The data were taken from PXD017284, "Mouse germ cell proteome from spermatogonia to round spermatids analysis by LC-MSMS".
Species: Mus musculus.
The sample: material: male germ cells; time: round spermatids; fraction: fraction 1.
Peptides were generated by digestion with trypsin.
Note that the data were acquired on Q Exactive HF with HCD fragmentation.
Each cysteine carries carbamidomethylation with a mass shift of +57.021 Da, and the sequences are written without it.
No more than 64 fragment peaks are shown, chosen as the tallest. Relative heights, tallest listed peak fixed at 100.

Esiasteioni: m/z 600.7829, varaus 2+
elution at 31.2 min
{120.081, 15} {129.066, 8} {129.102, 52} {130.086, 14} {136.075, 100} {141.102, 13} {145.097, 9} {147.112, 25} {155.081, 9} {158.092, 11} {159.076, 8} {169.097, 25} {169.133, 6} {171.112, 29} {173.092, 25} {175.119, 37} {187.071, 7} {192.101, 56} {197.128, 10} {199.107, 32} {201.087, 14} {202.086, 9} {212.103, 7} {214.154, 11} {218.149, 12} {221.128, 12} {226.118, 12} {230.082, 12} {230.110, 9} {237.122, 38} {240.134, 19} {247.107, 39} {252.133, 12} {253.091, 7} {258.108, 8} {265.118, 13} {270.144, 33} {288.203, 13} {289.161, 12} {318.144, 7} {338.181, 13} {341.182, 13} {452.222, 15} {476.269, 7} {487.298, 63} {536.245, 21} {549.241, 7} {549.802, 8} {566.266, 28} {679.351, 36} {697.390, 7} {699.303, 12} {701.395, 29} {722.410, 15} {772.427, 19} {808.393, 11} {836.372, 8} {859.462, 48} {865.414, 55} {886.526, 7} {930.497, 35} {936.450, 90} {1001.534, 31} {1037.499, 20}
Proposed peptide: YTAGEINYGGR (near certain, 99%)
Modified residues: none | Calculated monoisotopic mass: 1199.5571 Da | Precursor mass error: -4.9 ppm | Taxon: Mus musculus | Measured neutral mass: 1199.551 Da | Residues whose order the peaks leave open: none
Labelled peaks: 136.075 immonium Y | 158.092 y1-NH3 | 175.119 y1 | 237.122 a2 | 247.107 b2-H2O | 258.108 int. AGE | 265.118 b2 | 289.161 y3 | 318.144 b3-H2O | 452.222 y4 | 549.241 y5-NH3 | 566.266 y5 | 679.351 y6 | 808.393 y7 | 865.414 y8 | 936.450 y9 | 1037.499 y10